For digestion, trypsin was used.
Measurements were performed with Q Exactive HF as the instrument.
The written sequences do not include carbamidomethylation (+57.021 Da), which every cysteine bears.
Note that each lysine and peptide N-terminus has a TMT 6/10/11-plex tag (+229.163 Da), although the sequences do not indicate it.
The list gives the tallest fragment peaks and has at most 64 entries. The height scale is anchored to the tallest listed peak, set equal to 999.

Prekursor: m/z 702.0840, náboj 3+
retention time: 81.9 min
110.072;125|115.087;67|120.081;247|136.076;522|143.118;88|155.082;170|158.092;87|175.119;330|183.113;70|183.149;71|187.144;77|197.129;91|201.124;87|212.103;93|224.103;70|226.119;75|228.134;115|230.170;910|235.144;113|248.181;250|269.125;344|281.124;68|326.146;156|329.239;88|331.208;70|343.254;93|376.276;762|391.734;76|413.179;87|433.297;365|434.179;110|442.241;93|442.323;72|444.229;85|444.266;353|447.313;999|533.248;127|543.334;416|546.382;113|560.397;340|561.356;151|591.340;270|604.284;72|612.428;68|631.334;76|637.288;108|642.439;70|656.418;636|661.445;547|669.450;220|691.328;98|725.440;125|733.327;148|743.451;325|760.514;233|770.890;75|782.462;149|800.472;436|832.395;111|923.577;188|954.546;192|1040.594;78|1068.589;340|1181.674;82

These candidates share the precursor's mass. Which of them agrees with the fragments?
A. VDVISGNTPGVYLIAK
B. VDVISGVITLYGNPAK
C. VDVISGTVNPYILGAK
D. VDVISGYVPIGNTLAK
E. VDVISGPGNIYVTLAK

(E)
The b and y ion matches total 9 for A, 8 for B, 8 for C, 10 for D and 15 for E.

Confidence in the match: very strong, 99%
Assignments: 376.276 -> y1; 447.313 -> y2; 560.397 -> y3; 661.445 -> y4; 760.514 -> y5; 923.577 -> y6; 329.239 -> b1; 444.266 -> b2; 543.334 -> b3; 656.418 -> b4; 743.451 -> b5; 800.472 -> b6; 954.546 -> b8; 1068.589 -> b9; 1181.674 -> b10; 725.440 -> b5-H2O; 782.462 -> b6-H2O; 1040.594 -> a9; 155.082 -> int GP; 183.113 -> int IS-H2O; 201.124 -> int IS; 212.103 -> int GPG; 228.134 -> int NI; 269.125 -> int PGN; 326.146 -> int GPGN; 136.076 -> Y immonium; 230.170 -> intact tag